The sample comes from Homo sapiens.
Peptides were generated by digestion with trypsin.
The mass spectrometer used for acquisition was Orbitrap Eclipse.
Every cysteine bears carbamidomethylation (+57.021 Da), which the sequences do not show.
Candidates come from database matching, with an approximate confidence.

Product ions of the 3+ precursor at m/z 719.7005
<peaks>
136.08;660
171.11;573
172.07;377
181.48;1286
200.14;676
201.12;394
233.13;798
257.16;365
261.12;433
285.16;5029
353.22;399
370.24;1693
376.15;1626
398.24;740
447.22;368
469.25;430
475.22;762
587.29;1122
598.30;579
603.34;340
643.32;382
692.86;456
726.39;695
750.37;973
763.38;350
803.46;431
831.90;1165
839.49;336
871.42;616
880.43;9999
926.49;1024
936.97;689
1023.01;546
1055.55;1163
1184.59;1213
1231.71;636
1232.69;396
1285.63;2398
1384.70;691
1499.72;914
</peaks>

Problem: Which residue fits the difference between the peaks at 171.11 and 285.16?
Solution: A gap of 114.05 fits asparagine (N), residue mass 114.04.

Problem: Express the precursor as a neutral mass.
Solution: In daltons, 2156.080, from (m/z − 1.00728) × 3.

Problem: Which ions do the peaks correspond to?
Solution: 880.43: y14²⁺, 285.16: b3, 1285.63: y10, 370.24: a4, 376.15: internal-PYD, 1184.59: y9, 831.90: y13²⁺, 1055.55: y8, 750.37: y12²⁺, 1499.72: y12, 233.13: internal-PY-CO, 475.22: internal-PYDV, 398.24: b4, 726.39: y5, 1384.70: y11, 936.97: y15²⁺, 136.08: imm Y, 871.42: y14-H2O²⁺, 598.30: y4, 171.11: b2, 692.86: y11²⁺, 261.12: internal-PY, 469.25: y3, 201.12: internal-VT, 643.32: y10²⁺, 172.07: internal-GN, 257.16: a3, 839.49: y6

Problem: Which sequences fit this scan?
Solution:
- LGNLPYDVTEESIKEFFR (prob. 99%)